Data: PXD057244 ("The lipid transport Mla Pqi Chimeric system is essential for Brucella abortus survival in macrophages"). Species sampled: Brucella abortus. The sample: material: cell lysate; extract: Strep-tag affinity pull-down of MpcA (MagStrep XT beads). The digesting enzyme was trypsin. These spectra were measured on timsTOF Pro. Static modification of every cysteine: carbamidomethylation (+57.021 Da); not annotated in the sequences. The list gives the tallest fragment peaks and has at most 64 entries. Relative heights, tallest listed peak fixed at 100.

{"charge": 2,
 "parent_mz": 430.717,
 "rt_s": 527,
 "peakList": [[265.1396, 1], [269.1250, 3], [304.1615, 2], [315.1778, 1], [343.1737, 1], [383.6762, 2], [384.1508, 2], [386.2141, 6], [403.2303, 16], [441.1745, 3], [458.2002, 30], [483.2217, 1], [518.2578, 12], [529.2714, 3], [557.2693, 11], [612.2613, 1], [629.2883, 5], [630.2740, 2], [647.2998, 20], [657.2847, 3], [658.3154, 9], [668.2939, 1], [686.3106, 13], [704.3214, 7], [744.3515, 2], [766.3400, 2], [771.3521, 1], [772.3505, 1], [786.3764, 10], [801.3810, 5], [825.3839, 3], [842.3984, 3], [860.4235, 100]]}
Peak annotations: 304.1615 = y2 +ER | 403.2303 = y3 +V | 518.2578 = y4 +D | 647.2998 = y5 +E | 343.1737 = b3 +GRE | 458.2002 = b4 +D | 557.2693 = b5 +V | 686.3106 = b6 +E | 629.2883 = y5-18 | 630.2740 = y5-17 | 786.3764 = y6-17 | 441.1745 = b4-17 | 668.2939 = b6-18 | 315.1778 = a3 | 529.2714 = a5 | 658.3154 = a6 | 860.4235 = precursor
Top candidate: GREDVER (confidence 99%)
Formula: C33H57N13O14 | Theoretical neutral mass: 859.4148 Da | Share of listed intensity explained: 85% | Bond coverage: 5 of 6 | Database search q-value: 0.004 | Measured neutral mass: 859.419 Da | Cleavage: one end was not made by the enzyme